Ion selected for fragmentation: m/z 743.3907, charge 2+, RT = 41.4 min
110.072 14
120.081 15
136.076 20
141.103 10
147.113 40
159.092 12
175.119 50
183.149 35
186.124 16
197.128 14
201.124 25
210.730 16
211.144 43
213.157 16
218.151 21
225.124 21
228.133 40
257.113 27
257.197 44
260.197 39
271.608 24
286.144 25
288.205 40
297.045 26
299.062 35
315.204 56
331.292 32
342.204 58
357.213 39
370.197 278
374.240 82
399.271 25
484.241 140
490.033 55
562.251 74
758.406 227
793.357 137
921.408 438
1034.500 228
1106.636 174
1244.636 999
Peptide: LQPLLGASAEEMAR
Confidence: 0.90
Chemical formula: C63H108N18O21S
Monoisotopic mass: 1484.7657 Da
Precursor mass error: +0.8 ppm
Matched intensity: 53%
Bond coverage: 5 of 13
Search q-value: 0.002
Source protein: ubiquitinyl hydrolase 1 (CHLRE_07g336200v5, A0A2K3DKA3)
Species: Chlamydomonas reinhardtii
Stretches of unproven order: L1-Q2, P3-L4, G6-A7, S8-A13
Assignments:
110.072 14 <?>
120.081 15 <?>
136.076 20 <?>
141.103 10 <?>
147.113 40 <?>
159.092 12 <?>
175.119 50 <y1>
183.149 35 <internal-PL-CO>
186.124 16 <?>
197.128 14 <?>
201.124 25 <?>
210.730 16 <?>
211.144 43 <internal-PL>
213.157 16 <?>
218.151 21 <?>
225.124 21 <b2-NH3>
228.133 40 <?>
257.113 27 <?>
257.197 44 <?>
260.197 39 <?>
271.608 24 <?>
286.144 25 <?>
288.205 40 <?>
297.045 26 <?>
299.062 35 <?>
315.204 56 <?>
331.292 32 <?>
342.204 58 <?>
357.213 39 <?>
370.197 278 <?>
374.240 82 <?>
399.271 25 <?>
484.241 140 <?>
490.033 55 <?>
562.251 74 <?>
758.406 227 <?>
793.357 137 <y7>
921.408 438 <y9>
1034.500 228 <y10>
1106.636 174 <?>
1244.636 999 <y12>

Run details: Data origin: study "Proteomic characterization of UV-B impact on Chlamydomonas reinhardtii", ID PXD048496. In terms of species, the sample is from Chlamydomonas reinhardtii. Experimental condition: material: cells, membrane-enriched pellet; treatment: UV-B; time: 16 h; medium: High Salt Medium. Proteolysis: trypsin. Data were collected on Q Exactive HF.